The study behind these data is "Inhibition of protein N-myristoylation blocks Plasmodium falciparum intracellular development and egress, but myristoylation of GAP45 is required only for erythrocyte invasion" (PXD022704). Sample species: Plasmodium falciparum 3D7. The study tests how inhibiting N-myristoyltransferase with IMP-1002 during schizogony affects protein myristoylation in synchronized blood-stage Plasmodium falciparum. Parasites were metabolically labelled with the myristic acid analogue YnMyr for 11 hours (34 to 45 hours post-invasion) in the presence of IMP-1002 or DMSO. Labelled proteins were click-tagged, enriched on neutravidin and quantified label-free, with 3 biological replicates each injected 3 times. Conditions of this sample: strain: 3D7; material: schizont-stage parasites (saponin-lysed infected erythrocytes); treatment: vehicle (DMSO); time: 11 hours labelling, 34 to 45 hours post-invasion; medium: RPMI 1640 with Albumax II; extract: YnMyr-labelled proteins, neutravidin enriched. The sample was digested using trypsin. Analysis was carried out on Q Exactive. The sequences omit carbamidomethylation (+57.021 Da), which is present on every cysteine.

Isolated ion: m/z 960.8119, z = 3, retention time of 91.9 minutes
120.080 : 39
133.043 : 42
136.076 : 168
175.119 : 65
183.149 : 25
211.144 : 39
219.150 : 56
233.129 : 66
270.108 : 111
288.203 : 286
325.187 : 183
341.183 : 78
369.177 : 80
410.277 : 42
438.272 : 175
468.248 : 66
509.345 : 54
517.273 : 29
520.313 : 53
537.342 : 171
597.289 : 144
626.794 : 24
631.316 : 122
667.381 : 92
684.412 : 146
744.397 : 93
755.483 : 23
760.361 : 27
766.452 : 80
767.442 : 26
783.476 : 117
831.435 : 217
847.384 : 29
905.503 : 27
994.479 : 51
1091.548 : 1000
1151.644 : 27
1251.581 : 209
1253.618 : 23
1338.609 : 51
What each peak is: 120.080 = F immonium; 133.043 = C(cam) immonium; 136.076 = Y immonium; 175.119 = y1; 183.149 = int(PL-28); 211.144 = int(PL); 219.150 = a2; 270.108 = int(PGD); 288.203 = y2; 325.187 = int(PLN); 369.177 = int(VPGD); 438.272 = int(PLNL); 468.248 = int(PGDVV); 517.273 = y4; 537.342 = int(PLNLV); 597.289 = int(PGDVVE); 631.316 = y5; 667.381 = b6-17; 684.412 = b6; 744.397 = y6; 755.483 = a7; 766.452 = b7-17; 783.476 = b7; 831.435 = y7; 1091.548 = y9; 1151.644 = b11; 1251.581 = y10; 1338.609 = y11
Candidates, best first: {"FVPLNLVPGDVVEYSCPYSLNNDIR": 0.99}
Modifications: only the fixed ones; Precursor mass error: -0.9 ppm; Intensity explained: 89%; Bonds covered: 12 of 24; Observed mass: 2879.414 Da; Stretches of unproven order: F1-L6, P8-V11, V12-Y14, P17-Y18, N22-D23